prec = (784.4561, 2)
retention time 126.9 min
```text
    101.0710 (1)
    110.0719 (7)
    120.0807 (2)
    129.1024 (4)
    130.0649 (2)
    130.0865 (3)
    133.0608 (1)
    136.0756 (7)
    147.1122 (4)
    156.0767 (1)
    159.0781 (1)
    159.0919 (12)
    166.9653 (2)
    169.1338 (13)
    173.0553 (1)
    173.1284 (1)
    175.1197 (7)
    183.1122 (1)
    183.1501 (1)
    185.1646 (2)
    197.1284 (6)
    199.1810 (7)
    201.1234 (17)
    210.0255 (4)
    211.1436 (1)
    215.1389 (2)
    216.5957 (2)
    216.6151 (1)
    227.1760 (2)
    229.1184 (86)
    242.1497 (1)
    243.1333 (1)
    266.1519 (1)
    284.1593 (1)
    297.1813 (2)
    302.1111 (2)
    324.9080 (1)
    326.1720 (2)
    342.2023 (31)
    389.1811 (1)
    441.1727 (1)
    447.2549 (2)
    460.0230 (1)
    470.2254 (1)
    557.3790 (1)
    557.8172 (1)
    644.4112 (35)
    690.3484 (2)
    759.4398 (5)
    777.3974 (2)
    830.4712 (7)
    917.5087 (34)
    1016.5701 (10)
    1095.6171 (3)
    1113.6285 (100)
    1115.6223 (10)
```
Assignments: 175.1197: y1 +R | 557.3790: y5 | 644.4112: y6 +S | 759.4398: y7 +D | 830.4712: y8 +A | 917.5087: y9 +S | 1016.5701: y10 +V | 1113.6285: y11 +P | 229.1184: b2 +VE | 342.2023: b3 +L | 1095.6171: y11-H2O | 201.1234: a2 | 159.0781: int(SA) | 169.1338: int(PV-CO) | 183.1501: int(LP-CO) | 197.1284: int(PV) | 199.1810: int(LL-CO) | 211.1436: int(LP) | 215.1389: int(EL-CO) | 227.1760: int(LL) | 243.1333: int(EL) | 266.1519: int(PVS-H2O) | 284.1593: int(PVS) | 470.2254: int(PVSAD)
Sequence: VELLPVSADSGLVLR (prob. 99%)
Mods: none
Chemical formula: C70H122N18O22
Calculated monoisotopic mass: 1566.8981 Da
Error: -0.3 ppm
Matched intensity: 81%
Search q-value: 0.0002
Order not shown by the fragments: V1-E2, G11-L14

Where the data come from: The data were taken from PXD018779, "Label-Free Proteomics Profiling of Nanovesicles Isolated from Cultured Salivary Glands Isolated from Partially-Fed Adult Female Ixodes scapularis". Sampled organism(s): Ixodes scapularis. Conditions of this sample: material: salivary gland extracellular vesicles; time: partially fed adult female, 24 hours ex vivo culture; medium: L15C300 vesicle-free medium; extract: sucrose gradient vesicle fraction. Protease: trypsin. Mass spectrometer used: Q Exactive HF.